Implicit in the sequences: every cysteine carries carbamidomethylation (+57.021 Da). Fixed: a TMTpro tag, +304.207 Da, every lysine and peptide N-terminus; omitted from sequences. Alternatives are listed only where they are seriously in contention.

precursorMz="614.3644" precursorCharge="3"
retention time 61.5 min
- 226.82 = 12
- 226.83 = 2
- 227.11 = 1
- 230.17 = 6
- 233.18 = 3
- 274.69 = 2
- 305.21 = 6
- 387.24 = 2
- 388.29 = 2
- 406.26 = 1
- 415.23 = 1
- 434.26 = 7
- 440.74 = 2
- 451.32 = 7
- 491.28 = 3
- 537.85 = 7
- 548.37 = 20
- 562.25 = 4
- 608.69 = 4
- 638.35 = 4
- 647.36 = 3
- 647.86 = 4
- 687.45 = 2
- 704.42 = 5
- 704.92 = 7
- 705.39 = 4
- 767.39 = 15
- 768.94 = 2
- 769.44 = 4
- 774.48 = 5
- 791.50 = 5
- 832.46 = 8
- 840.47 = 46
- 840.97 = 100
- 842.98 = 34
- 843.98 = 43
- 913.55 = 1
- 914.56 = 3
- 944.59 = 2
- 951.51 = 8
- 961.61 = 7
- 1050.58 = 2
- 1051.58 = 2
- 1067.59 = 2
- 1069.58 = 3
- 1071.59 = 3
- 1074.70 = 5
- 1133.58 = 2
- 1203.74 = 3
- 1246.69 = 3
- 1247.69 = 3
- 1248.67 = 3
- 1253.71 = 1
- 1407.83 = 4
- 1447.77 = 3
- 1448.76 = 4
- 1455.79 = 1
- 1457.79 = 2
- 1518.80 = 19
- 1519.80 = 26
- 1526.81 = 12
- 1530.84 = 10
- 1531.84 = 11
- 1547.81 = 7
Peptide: EGFELAVSRPK - almost certain, 99%
Elemental formula: C71[13C]14H139N17[15N]4O23
Theoretical neutral mass: 1840.0704 Da
Precursor mass error: +0.5 ppm
Matched intensity: 26%
Backbone bonds with an ion: 9 of 10
Observed mass: 1840.071 Da
Labelled peaks: 451.32 (y1), 548.37 (y2), 274.69 (y2++), 791.50 (y4), 961.61 (y6), 1074.70 (y7), 537.85 (y7++), 1203.74 (y8), 1407.83 (y10), 704.42 (y10++), 434.26 (b1), 491.28 (b2), 638.35 (b3), 767.39 (b4), 951.51 (b6), 1050.58 (b7), 647.36 (b9++), 687.45 (y3-NH3), 774.48 (y4-NH3), 944.59 (y6-NH3), 406.26 (a1), 608.69 (parent-NH3+++), 305.21 (intact tag), 647.86 (b9++ 13C), 704.92 (y10++ 13C), 1051.58 (b7 13C)

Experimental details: The digestion used trypsin. Mass spectrometer used: Orbitrap Fusion Lumos.